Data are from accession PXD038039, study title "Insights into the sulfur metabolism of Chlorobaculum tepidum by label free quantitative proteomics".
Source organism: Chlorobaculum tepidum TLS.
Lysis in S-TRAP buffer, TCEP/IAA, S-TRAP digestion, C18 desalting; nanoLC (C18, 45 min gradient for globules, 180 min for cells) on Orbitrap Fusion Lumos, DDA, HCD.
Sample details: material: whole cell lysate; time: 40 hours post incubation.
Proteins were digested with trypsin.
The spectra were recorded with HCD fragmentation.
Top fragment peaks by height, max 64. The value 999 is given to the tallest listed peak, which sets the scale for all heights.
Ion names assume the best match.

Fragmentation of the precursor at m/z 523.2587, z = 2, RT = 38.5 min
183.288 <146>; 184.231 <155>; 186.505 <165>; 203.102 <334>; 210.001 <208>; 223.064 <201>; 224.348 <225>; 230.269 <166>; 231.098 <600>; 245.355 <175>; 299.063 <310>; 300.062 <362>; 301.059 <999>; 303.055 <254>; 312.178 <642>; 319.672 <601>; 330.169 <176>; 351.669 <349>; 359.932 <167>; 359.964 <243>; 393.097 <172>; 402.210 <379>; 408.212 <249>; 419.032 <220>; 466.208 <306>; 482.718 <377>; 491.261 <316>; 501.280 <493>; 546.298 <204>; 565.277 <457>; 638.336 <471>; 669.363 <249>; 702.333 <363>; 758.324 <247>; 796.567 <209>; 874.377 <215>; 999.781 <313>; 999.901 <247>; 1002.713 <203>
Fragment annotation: 203.102 -> a(2) | 231.098 -> b(2) | 319.672 -> y(6)-64^2 | 351.669 -> y(6)^2 | 402.210 -> y(4)-64 | 408.212 -> y(7)^2 | 466.208 -> y(4) | 491.261 -> precursor-64^2 | 501.280 -> y(5)-64 | 565.277 -> y(5) | 638.336 -> y(6)-64 | 702.333 -> y(6)
Likeliest peptide: TEIHVSGM[Oxidation]R [99%]
PTMs: oxidation on M8
Molecular formula: C42H72N14O15S
Bond coverage: 4 of 8
Source protein: Heavy-metal-associated domain family protein (CT1835, Q8KBF2)
Location: 3-11
Neutral mass: 1044.503 Da